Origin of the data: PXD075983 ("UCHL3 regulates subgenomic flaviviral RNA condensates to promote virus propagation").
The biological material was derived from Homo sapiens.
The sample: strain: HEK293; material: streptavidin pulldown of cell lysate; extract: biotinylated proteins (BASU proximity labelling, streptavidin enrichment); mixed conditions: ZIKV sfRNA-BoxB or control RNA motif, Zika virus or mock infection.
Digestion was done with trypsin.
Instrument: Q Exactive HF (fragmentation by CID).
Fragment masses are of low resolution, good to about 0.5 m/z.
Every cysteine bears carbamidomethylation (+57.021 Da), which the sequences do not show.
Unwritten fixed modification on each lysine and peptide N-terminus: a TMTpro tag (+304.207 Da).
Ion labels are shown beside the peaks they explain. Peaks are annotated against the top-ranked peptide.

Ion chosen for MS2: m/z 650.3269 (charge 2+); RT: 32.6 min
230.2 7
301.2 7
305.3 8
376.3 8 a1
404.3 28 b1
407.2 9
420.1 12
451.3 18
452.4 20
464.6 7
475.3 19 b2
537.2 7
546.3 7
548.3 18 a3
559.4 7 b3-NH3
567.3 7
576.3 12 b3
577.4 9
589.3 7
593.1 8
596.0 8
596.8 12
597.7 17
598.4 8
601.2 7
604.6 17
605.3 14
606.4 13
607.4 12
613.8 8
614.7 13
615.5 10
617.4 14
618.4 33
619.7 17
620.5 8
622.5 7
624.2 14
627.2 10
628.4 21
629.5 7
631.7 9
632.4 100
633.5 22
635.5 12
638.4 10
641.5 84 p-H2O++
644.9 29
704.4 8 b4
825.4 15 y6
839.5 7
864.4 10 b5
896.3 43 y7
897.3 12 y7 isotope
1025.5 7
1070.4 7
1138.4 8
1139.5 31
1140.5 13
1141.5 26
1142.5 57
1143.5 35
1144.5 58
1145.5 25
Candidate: VATQCTCR
Posterior probability: 95%
Other possibilities: none
Modifications: only the fixed ones
Chemical formula: C45[13C]7H91N15[15N]2O17S2
Explained intensity: 23%
Backbone bonds with an ion: 5 of 7
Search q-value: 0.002
Organism: Homo sapiens
Observed mass: 1298.639 Da
Residues the ladder does not order: T6-R8